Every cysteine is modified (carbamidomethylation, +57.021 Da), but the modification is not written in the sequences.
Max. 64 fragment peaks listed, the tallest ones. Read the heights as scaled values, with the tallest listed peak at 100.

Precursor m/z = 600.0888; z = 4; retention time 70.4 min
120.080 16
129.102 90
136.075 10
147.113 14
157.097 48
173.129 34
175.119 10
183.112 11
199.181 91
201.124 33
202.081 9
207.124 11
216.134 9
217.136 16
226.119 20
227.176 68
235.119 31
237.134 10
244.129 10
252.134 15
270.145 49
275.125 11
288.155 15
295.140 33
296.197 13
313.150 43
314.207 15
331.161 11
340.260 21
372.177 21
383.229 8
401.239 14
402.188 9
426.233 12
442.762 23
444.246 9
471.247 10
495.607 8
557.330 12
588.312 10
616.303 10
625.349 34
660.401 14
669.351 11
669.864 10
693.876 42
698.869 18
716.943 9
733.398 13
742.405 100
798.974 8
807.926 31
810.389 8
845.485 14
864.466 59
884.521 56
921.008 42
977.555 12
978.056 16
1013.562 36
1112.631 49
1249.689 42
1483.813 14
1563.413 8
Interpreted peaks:
- 147.113: y1 +K
- 884.521: y7
- 442.762: y7++
- 1013.562: y8 +E
- 1112.631: y9 +V
- 1249.689: y10 +H
- 625.349: y10++
- 693.876: y11++ +H
- 1483.813: y12 +P
- 742.405: y12++
- 807.926: y13++ +M
- 864.466: y14++ +L
- 921.008: y15++ +I
- 977.555: y16++ +I
- 157.097: b1 +[Carbamyl]-L
- 244.129: b2 +S
- 331.161: b3 +S
- 444.246: b4 +L
- 557.330: b5 +I
- 733.398: y12-H2O++
- 226.119: b2-H2O
- 313.150: b3-H2O
- 426.233: b4-H2O
- 129.102: a1
- 216.134: a2
- 173.129: int(SL-CO)
- 183.112: int(SL-H2O)
- 199.181: int(LI-CO)
- 201.124: int(SL)
- 207.124: int(PH-CO)
- 227.176: int(LI)
- 235.119: int(PH)
- 237.134: int(HV)
- 270.145: int(SSL-H2O)
- 275.125: int(HH)
- 288.155: int(SSL)
- 296.197: int(SLI-H2O)
- 314.207: int(SLI)
- 340.260: int(LII)
- 372.177: int(PHH)
- 401.239: int(SSLI)
- 471.247: int(PHHV)
- 978.056: y16++ isotope
ID: [Carbamyl]-LSSLIILMPHHVEPLERLEK [very strong, 99%]
PTMs: carbamylation on the N-terminus
Precursor error: +0.5 ppm
Share of listed intensity explained: 84%
Bonds covered: 14 of 19
From protein: Serpin H1 (SERPINH1, P50454)
Location: 264-283
Organism: Homo sapiens
Residues the ladder does not order: P14-E19

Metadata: The sample derives from Homo sapiens. Experimental condition: clinical group: histologically normal; time: fetal; material: ovary; extract: basic reversed-phase peptide fractionation; method: basic reversed-phase fractionation, LTQ Orbitrap Elite; fraction: 03. The protease here was trypsin. The peptide ions were fragmented by HCD.